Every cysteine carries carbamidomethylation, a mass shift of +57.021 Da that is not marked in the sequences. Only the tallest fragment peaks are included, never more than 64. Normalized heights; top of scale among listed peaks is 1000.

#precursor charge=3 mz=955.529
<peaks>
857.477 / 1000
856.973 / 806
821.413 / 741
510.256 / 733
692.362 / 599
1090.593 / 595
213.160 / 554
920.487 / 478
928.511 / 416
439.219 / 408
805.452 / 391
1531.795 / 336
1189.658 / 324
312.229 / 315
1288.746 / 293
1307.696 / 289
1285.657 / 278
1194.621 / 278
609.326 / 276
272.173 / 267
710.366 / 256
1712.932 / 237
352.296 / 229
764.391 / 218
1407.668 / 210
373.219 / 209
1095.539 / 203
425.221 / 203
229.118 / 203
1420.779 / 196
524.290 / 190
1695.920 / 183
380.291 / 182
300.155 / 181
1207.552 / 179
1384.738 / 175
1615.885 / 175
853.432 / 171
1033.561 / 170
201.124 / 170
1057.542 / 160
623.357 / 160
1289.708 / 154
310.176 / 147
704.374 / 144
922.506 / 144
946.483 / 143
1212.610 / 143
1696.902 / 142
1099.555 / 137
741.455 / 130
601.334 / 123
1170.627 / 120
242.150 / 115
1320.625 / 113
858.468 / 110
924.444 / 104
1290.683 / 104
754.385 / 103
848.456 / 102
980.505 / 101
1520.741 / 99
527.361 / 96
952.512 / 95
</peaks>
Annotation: b2 at 213.160 | b3 at 312.229 | y5-NH3 at 524.290 | y6 at 704.374 | y14^2 at 848.456 | y8 at 980.505 | y9 at 1095.539 | y10 at 1194.621 | y11-H2O at 1289.708 | y11-NH3 at 1290.683 | y11 at 1307.696 | y12 at 1420.779 | y13-NH3 at 1531.795 | y14 at 1695.920
Rank 1: VIVLQDVSESVFQLLVDYIYHGTVK
How sure: fairly high, 90%
Monoisotopic mass: 2863.5371 Da
Share of listed intensity explained: 19%
Backbone bonds with an ion: 9 of 24
Protein: Kelch repeat and BTB domain-containing protein 4 (KBTBD4, Q9NVX7)
Position in protein: 101-125
Species: Homo sapiens
Measured neutral mass: 2863.565 Da

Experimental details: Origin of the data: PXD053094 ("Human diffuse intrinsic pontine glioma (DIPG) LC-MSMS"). This sample is of Homo sapiens origin. Sample conditions: material: anti-Flag immunoprecipitate from whole-cell lysate; extract: Flag affinity pull-down, SDS-PAGE gel bands. Protein cleavage by trypsin. Data were collected with HCD fragmentation on Q Exactive HF.